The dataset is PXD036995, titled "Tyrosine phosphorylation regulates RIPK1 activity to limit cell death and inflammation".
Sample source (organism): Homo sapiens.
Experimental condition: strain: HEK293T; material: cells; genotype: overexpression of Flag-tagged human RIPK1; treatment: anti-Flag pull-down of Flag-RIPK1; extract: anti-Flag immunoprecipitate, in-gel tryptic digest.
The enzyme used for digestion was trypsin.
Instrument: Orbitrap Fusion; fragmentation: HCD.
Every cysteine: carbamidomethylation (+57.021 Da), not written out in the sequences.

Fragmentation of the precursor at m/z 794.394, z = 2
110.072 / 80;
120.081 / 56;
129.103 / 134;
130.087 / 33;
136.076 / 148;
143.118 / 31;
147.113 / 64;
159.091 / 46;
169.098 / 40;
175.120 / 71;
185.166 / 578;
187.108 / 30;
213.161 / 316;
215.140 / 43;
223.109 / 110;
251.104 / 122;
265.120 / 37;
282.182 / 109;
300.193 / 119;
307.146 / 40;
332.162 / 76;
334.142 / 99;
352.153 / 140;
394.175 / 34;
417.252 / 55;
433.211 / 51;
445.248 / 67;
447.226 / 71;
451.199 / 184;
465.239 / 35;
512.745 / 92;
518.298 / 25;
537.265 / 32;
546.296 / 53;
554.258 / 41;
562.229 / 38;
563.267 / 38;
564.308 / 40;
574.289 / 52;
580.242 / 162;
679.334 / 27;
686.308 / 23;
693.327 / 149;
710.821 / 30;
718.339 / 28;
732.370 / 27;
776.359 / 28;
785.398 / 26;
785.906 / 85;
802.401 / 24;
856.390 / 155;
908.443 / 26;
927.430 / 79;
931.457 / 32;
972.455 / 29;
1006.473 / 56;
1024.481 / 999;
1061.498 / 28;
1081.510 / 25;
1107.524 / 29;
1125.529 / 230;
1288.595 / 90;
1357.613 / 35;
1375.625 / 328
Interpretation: LVSYTPAYLEGSCK
ID confidence: very high, 99%
Also possible: none
PTMs: only the fixed ones | Bonds covered: 12 of 13 | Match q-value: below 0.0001 | From protein: F-box only protein 5 (FBXO5, Q9UKT4) | Residues: 71-84 | Measured neutral mass: 1586.773 Da
Interpreted peaks:
y1-H2O	129.103
y1-NH3	130.087
imm Y	136.076
y1	147.113
internal PA	169.098
a2	185.166
internal VS	187.108
b2	213.161
internal SY-CO	223.109
internal SY	251.104
internal YT	265.120
b3-H2O	282.182
b3	300.193
y2	307.146
internal PAY	332.162
internal SYT-H2O	334.142
internal SYT	352.153
y3	394.175
internal YTPA	433.211
b4-H2O	445.248
y4	451.199
y9++	512.745
b5-H2O	546.296
y10-H2O++	554.258
y5-H2O	562.229
y10++	563.267
b5	564.308
internal PAYLE	574.289
y5	580.242
y6	693.327
y7	856.390
y8	927.430
y9-H2O	1006.473
y9	1024.481
y10-H2O	1107.524
y10	1125.529
y11	1288.595
y12-H2O	1357.613
y12	1375.625